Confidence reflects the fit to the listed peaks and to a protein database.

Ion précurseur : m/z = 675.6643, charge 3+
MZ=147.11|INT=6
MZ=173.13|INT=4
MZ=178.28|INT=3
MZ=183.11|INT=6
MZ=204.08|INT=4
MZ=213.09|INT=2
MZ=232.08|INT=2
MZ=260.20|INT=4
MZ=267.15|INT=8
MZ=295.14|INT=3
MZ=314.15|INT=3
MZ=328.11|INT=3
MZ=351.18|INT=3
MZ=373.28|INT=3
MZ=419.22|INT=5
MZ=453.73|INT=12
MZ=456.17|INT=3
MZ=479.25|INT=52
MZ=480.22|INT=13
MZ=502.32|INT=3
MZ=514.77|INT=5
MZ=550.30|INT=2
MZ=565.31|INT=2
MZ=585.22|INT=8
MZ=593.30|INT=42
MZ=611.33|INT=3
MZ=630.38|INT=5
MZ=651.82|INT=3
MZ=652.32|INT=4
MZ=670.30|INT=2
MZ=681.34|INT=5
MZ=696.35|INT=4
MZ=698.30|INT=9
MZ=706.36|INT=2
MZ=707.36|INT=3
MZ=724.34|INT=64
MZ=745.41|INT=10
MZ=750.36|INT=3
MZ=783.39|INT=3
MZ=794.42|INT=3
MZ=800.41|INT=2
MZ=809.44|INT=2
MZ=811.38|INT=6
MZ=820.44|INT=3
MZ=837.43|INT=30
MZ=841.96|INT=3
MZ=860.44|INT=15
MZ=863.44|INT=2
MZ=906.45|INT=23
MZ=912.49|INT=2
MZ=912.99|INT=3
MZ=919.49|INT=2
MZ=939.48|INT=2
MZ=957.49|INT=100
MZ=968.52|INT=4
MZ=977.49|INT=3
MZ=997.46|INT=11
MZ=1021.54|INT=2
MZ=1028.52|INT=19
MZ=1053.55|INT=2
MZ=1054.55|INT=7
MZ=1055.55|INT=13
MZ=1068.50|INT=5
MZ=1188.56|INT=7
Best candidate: [Carbamyl]-LGHELMLC[Carbamidomethyl]APDDQELLK
Est. probability: 0.85
Alternatives: something else (0.15)
Monoisotopic mass: 2023.9707 Da
Mass error: +0.2 ppm
Share of listed intensity explained: 75%
Bonds covered: 14 of 16
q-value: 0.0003
Neutral mass: 2023.971 Da
Interpreted peaks: 147.11 = y1 | 204.08 = internal C[Carbamidomethyl]A-CO | 213.09 = internal PD | 232.08 = internal C[Carbamidomethyl]A | 260.20 = y2 | 328.11 = internal PDD | 351.18 = b3 | 373.28 = y3 | 419.22 = b7 2+ | 456.17 = internal PDDQ | 479.25 = y8 2+ | 480.22 = b4 | 502.32 = y4 | 514.77 = y9 2+ | 565.31 = a5 | 585.22 = internal PDDQE | 593.30 = b5 | 630.38 = y5 | 696.35 = a6 | 698.30 = b12 2+ | 724.34 = b6 | 745.41 = y6 | 809.44 = a7 | 837.43 = b7 | 860.44 = y7 | 939.48 = y8-H2O | 957.49 = y8 | 997.46 = b8 | 1028.52 = y9 | 1068.50 = b9 | 1188.56 = y10

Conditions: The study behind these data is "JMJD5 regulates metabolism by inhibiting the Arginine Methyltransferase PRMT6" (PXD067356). The study's record names Homo sapiens and Mus musculus. Conditions of this sample: genotype: JMJD5 catalytically dead mutant. Cleaved with trypsin. Precursors were fragmented using HCD; instrument: Orbitrap Fusion Lumos.